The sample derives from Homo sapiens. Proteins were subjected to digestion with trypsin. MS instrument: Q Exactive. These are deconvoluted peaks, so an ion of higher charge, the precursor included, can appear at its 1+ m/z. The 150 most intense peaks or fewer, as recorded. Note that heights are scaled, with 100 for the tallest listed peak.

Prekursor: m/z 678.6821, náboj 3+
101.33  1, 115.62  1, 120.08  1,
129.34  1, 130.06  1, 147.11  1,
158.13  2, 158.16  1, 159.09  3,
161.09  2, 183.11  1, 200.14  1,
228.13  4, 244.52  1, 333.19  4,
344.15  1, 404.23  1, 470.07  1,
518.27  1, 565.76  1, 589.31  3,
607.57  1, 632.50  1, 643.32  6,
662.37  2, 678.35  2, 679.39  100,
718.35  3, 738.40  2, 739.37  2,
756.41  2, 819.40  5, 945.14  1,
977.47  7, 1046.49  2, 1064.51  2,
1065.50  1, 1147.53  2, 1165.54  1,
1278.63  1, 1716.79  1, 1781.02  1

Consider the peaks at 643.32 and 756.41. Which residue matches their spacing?
The gap is 113.09, which matches leucine or isoleucine (L/I), residue mass 113.08.

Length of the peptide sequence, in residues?
The peptide has 18 residues.

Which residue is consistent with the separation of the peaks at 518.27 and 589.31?
The gap amounts to 71.04; the matching residue is alanine (A) at residue mass 71.04.

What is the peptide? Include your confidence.
INTQWLLTSGTTEANAWK
Confidence: 99%

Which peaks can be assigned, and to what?
y9+: 977.47
b5+: 643.32
y7+: 819.40
b2+: 228.13
y2+: 333.19
Imm-W: 159.09
y5+: 589.31
y6+: 718.35
y10+: 1064.51
b6+: 756.41
b6-H2O+: 738.40
y10-H2O+: 1046.49
y11-H2O+: 1147.53
b6-NH3+: 739.37
y4+: 518.27
y11+: 1165.54
y3+: 404.23
y12+: 1278.63
y1+: 147.11
a2+: 200.14
internal NTQ: 344.15

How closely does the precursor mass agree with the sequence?
A theoretical m/z of 678.6812 puts the error at +1.3 ppm.

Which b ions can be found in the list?
b2, b5 and b6.

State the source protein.
Streptavidin (P22629, Streptomyces avidinii), residues 128 to 145.